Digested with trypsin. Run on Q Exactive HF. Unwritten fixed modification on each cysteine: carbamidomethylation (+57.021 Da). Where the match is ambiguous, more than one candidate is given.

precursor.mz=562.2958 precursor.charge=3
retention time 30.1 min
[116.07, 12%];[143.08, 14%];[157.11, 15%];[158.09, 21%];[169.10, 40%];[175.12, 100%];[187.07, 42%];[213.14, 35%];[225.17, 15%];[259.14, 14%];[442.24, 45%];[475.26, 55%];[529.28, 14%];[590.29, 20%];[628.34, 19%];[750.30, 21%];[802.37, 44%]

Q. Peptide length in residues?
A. Length: 15 residues.

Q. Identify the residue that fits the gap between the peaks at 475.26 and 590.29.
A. The observed gap, 115.03, agrees with the residue mass of aspartate (D), 115.03.

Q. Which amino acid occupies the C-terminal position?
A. That is arginine (R).

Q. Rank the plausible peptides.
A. RIGDSVVRPDDAQTR (firm, 99%)

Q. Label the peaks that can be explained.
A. y1 +R at 175.12, y4 +AQT at 475.26, y5 +D at 590.29, y7 +PD at 802.37, b4 at 442.24, b5 +S at 529.28, b6 +V at 628.34, y1-H2O at 157.11, y1-NH3 at 158.09, y2-NH3 at 259.14, internal-DA at 187.07

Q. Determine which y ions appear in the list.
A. y1, y4, y5 and y7.